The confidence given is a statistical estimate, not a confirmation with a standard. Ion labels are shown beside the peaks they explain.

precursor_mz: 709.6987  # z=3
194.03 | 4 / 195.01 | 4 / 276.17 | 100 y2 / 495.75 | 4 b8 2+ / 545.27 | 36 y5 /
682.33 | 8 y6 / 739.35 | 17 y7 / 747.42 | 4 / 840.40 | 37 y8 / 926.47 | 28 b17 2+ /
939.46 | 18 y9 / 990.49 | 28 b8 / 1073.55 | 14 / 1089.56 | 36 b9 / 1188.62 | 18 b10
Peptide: LYRLDEEAVVVTGHGPDTR
Reliability: 90%
Modified residues: none | Elemental formula: C92H147N27O31 | Calculated monoisotopic mass: 2126.0756 Da | Mass error: -0.6 ppm | Explained intensity: 93% | Protein: Metallo-beta-lactamase family protein (PP_0772, Q88PS6) | Location: 183-201 | Species: Pseudomonas putida | Stretches of unproven order: L1-A8, G15-D17, T18-R19

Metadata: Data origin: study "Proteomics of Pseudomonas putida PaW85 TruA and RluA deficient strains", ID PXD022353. The sample was prepared from Pseudomonas putida KT2440. Sample details: strain: PaW85 (KT2440 isogenic); material: whole cells; genotype: truA deletion; medium: M9 glucose + casamino acids; time: mid-log phase. Proteolysis: trypsin. Measured on LTQ Orbitrap XL.